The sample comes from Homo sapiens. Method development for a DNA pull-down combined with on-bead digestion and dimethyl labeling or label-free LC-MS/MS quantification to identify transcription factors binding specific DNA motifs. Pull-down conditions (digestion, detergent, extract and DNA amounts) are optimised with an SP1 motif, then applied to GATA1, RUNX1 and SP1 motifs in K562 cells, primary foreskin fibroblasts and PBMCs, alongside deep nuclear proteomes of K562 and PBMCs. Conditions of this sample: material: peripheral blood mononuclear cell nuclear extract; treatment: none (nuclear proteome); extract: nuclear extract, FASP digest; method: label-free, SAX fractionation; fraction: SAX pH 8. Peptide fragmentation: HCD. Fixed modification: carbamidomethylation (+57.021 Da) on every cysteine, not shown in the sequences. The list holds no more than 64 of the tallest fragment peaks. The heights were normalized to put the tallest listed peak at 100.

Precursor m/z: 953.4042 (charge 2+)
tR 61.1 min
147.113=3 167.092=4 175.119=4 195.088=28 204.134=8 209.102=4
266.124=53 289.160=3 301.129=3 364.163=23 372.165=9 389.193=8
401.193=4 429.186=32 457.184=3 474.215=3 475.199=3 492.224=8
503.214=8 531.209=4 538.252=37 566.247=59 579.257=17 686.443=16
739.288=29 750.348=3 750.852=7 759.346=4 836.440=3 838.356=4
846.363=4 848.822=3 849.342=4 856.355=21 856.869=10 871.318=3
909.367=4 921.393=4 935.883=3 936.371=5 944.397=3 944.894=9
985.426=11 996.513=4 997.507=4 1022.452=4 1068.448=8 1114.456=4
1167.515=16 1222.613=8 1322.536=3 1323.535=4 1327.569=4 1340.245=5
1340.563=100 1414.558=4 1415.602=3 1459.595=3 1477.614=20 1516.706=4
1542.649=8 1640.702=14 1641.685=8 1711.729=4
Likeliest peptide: GHAYHPEEFVCSQCGK (confidence 99%)
Monoisotopic mass: 1904.7934 Da
Precursor mass error: +0.2 ppm
Explained intensity: 82%
Bonds covered: 13 of 15
Protein match: PDZ and LIM domain protein 7 (PDLIM7, Q9NR12)
Neutral mass: 1904.794 Da
Order taken from the database: G1-H2, P6-E7
Fragment ions: y1 = 147.113 | a2 = 167.092 | b2 = 195.088 | y2 = 204.134 | internal HA = 209.102 | b3 = 266.124 | internal YH = 301.129 | y3 = 364.163 | internal HAY = 372.165 | a4 = 401.193 | b4 = 429.186 | y4-H2O = 474.215 | y4-NH3 = 475.199 | y4 = 492.224 | internal PEEF = 503.214 | a5 = 538.252 | b5 = 566.247 | y5 = 579.257 | y6 = 739.288 | y7 = 838.356 | y14²⁺ = 856.355 | b8 = 921.393 | precursor-H2O²⁺ = 944.397 | precursor-NH3²⁺ = 944.894 | y8 = 985.426 | b9 = 1068.448 | y9 = 1114.456 | b10 = 1167.515 | y11-H2O = 1322.536 | y11-NH3 = 1323.535 | b11 = 1327.569 | y11 = 1340.563 | b12 = 1414.558 | y12-H2O = 1459.595 | y12 = 1477.614 | b13 = 1542.649 | y13 = 1640.702 | y14 = 1711.729